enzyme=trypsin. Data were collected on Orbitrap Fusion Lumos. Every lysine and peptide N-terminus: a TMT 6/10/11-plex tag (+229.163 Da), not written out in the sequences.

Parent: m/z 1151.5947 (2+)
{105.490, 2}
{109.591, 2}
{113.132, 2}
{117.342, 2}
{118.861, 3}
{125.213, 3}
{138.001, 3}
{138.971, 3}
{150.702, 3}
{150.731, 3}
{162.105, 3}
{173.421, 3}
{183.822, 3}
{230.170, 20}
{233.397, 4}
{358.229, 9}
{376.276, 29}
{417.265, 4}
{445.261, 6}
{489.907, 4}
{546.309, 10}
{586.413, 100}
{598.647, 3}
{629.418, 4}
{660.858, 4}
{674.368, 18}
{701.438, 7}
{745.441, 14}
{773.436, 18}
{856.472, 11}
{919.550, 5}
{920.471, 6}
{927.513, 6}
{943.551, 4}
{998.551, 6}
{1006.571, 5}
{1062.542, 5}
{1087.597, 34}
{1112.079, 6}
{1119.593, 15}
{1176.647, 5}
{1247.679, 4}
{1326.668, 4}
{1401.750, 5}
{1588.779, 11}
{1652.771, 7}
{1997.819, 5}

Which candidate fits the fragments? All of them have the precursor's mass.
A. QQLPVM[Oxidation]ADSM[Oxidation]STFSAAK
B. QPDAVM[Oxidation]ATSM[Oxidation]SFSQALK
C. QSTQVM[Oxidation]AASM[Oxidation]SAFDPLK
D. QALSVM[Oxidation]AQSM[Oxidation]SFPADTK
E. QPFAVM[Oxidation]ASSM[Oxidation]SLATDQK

The answer is C. Matched b and y ions by option: 2 for A, 2 for B, 12 for C, 2 for D and 2 for E.

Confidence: 0.99
Explained peaks: {"y1": 376.28, "y3": 586.41, "y4": 701.44, "y6": 919.55, "y7": 1006.57, "b1": 358.23, "b2": 445.26, "b3": 546.31, "b4": 674.37, "b5": 773.44, "b6": 920.47, "b8": 1062.54, "y9-CH4SO": 1176.65, "y10-CH4SO": 1247.68, "b6-CH4SO": 856.47, "b7-CH4SO": 927.51, "b8-CH4SO": 998.55, "b14-CH4SO": 1652.77, "a2": 417.27, "a5": 745.44, "precursor-CH4SO²⁺": 1119.59, "tag ion": 230.17}